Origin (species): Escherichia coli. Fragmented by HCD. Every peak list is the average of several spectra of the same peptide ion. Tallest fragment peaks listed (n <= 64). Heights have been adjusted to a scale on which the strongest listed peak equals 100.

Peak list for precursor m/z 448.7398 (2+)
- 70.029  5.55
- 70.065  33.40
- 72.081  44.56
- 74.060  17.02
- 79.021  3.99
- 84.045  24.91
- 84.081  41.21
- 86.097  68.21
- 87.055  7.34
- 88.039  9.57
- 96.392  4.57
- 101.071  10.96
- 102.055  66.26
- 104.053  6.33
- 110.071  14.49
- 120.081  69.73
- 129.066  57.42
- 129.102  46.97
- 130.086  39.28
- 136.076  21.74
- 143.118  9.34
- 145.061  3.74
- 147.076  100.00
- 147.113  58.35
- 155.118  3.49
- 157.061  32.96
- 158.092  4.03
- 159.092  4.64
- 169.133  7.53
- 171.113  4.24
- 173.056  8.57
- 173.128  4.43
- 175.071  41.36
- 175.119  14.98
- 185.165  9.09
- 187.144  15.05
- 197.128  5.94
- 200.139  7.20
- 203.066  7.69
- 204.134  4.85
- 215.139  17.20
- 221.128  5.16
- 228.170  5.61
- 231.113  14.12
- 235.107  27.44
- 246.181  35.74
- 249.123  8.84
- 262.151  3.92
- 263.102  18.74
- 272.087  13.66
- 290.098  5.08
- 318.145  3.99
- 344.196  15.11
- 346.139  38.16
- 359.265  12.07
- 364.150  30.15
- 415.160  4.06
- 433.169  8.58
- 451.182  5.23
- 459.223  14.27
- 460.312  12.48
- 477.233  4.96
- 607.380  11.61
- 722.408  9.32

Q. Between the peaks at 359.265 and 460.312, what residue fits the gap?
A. Difference 101.047, in line with threonine (T) (residue mass 101.048).

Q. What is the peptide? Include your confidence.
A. SSDFTLVK
Estimated confidence: 0.99

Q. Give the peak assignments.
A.
  147.113 y1
  246.181 y2
  359.265 y3
  460.312 y4
  607.380 y5
  722.408 y6
  175.071 b2
  290.098 b3
  129.102 y1-18
  130.086 y1-17
  228.170 y2-18
  157.061 b2-18
  272.087 b3-18
  147.076 a2
  187.144 int TL-28
  197.128 int TL-18
  203.066 int SD
  215.139 int TL
  221.128 int FT-28
  231.113 int FT-18
  235.107 int DF-28
  249.123 int FT
  263.102 int DF
  346.139 int DFT-18
  364.150 int DFT
  451.182 int SDFT
  477.233 int DFTL
  72.081 imm(V)
  74.060 imm(T)
  84.081 imm(K-17)
  86.097 imm(L/I)
  88.039 imm(D)
  120.081 imm(F)

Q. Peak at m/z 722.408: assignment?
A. The ion y6 accounts for m/z 722.408: the last 6 residues (DFTLVK), charge 1+.